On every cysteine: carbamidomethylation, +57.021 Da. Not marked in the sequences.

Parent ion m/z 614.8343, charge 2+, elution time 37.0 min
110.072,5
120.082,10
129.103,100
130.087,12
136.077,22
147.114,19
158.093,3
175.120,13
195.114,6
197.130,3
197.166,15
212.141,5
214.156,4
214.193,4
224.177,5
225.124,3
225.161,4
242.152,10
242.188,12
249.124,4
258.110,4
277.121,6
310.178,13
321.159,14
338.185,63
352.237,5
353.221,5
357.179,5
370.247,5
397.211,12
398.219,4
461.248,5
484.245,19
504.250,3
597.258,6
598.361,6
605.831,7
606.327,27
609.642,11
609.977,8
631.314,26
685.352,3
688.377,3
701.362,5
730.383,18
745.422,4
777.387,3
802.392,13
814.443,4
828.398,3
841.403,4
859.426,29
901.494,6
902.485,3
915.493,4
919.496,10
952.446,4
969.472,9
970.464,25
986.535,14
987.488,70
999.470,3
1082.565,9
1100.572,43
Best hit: KIQEVFSSYK
Posterior probability: 0.99
Molecular formula: C57H89N13O17
Theoretical neutral mass: 1227.6499 Da
Precursor error: +3.3 ppm
Intensity explained: 69%
Bonds covered: 9 of 9
Protein's organism: Homo sapiens
Neutral mass: 1227.654 Da
Stretches of unproven order: none
Matched peaks: 120.082 immonium F, 129.103 y1-18, 130.087 y1-17, 136.077 immonium Y, 147.114 y1, 214.156 int. IQ-28, 214.193 a2, 224.177 b2-18, 225.161 b2-17, 242.152 int. IQ, 242.188 b2, 258.110 int. QE, 310.178 y2, 352.237 b3-18, 353.221 b3-17, 357.179 y6-17^2, 370.247 b3, 397.211 y3, 484.245 y4, 504.250 int. QEVF, 598.361 b5, 605.831 prec-18^2, 606.327 prec-17^2, 631.314 y5, 730.383 y6, 859.426 y7, 919.496 b8, 969.472 y8-18, 970.464 y8-17, 987.488 y8, 1082.565 b9, 1100.572 y9

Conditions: Material from Homo sapiens was analysed. Frag. method: HCD.